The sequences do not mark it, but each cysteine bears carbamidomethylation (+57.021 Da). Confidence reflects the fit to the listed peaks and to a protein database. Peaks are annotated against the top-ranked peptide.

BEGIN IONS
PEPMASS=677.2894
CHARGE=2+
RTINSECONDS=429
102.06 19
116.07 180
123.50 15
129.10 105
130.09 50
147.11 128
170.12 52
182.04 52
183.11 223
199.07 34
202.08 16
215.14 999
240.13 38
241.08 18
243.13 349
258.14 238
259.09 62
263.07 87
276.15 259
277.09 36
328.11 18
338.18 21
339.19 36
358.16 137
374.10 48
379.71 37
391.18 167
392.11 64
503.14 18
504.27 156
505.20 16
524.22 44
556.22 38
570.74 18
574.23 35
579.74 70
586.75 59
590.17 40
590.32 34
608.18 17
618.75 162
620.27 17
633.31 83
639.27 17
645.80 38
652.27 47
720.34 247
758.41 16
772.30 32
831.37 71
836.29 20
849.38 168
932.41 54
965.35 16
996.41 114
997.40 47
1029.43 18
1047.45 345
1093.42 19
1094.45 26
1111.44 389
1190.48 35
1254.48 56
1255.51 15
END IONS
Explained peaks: 147.11 y1 +K; 276.15 y2 +E; 391.18 y3 +D; 504.27 y4 +L; 633.31 y5 +E; 720.34 y6 +S; 849.38 y7 +E; 996.41 y8 +M[Oxidation]; 1111.44 y9 +D; 556.22 y9++; 243.13 b2 +VE[Methyl]; 358.16 b3 +D; 505.20 b4 +M[Oxidation]; 129.10 y1-H2O; 130.09 y1-NH3; 258.14 y2-H2O; 831.37 y7-H2O; 932.41 y8-CH4SO; 1047.45 y9-CH4SO; 1093.42 y9-H2O; 524.22 y9-CH4SO++; 618.75 y10-H2O++; 215.14 a2; 241.08 int(E[Methyl]D-H2O); 259.09 int(E[Methyl]D); 263.07 int(DM[Oxidation]); 277.09 int(M[Oxidation]E); 374.10 int(DM[Oxidation]E-H2O); 392.11 int(DM[Oxidation]E); 102.06 immonium E
Candidate peptides:
1. VE[Methyl]DM[Oxidation]ESELDEK (strong)
Monoisotopic mass: 1352.5653 Da | Bonds covered: 9 of 10 | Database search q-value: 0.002 | Source protein: Myosin-2 heavy chain (mhcA, P08799) | Protein positions: 900-910 | Precursor neutral mass: 1352.564 Da

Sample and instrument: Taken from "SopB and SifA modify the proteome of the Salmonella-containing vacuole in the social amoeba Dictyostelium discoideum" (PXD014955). Species in the dataset: Dictyostelium discoideum and Salmonella enterica subsp. enterica serovar Typhimurium str. 14028S. Experimental condition: fraction: gel slice 2. Proteolysis was carried out with trypsin. Fragmentation: HCD; instrument: Q Exactive.